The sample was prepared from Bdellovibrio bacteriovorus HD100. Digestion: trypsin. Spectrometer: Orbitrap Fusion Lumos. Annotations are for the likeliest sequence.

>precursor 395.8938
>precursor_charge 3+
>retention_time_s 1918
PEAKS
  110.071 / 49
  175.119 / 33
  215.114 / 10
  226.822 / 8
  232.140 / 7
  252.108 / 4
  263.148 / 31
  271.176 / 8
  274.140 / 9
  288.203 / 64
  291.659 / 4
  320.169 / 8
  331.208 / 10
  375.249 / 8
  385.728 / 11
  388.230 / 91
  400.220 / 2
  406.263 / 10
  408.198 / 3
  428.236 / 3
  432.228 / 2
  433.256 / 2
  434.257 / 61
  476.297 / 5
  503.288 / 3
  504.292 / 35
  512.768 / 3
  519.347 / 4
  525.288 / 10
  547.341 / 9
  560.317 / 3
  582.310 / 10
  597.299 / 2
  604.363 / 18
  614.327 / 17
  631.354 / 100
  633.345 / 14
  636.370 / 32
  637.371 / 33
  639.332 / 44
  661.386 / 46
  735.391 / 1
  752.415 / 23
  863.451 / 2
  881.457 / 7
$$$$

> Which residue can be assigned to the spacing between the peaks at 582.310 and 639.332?
Gap: 57.022 | Match: glycine (G) | Residue mass: 57.021

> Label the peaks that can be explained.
{"y1": 175.119, "y2": 232.140, "y3": 331.208, "y4": 388.230, "y5": 525.288, "y5 2+": 263.148, "y6": 582.310, "y6 2+": 291.659, "y7": 639.332, "y7 2+": 320.169, "y8": 752.415, "b1": 434.257, "b2": 547.341, "b3": 604.363, "b4": 661.386, "b6 2+": 428.236, "y2-NH3": 215.114, "y8-NH3": 735.391, "a1": 406.263, "a2": 519.347, "int GGH": 252.108, "imm H": 110.071}

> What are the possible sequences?
* (+304.21)-EIGGHGVGR (0.99)

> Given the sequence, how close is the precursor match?
Computed m/z 395.8935, giving +0.8 ppm error.

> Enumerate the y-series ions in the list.
y1, y2, y3, y4, y5, y6, y7 and y8.

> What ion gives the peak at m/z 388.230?
Peak m/z 388.230 -> y4: the last 4 residues (GVGR), charge 1+.